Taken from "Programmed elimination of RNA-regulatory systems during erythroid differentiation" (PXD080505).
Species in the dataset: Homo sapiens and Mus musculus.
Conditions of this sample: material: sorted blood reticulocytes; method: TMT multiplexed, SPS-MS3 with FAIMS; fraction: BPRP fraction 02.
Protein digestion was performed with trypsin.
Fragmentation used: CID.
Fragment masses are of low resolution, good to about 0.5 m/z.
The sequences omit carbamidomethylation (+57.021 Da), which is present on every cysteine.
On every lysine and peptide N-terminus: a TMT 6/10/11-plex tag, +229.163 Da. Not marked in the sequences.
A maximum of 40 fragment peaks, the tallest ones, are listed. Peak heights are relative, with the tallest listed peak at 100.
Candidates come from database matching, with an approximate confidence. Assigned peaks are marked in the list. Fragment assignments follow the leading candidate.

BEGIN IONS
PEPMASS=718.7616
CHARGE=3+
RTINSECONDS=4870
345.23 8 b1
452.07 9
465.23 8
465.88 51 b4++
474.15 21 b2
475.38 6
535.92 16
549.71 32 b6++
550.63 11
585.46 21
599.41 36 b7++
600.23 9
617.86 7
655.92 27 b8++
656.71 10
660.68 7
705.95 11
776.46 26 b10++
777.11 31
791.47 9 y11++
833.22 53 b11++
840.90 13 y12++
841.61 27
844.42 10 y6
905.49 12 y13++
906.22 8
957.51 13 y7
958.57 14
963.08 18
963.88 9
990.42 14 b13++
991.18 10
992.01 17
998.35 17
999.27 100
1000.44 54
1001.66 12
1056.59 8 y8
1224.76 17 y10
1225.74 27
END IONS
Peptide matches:
1. DEVKPAVIQLLWER	99%
Error: +0.7 ppm
Matched intensity: 44%
Cleavages seen: 10 of 13
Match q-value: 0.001
Species: Mus musculus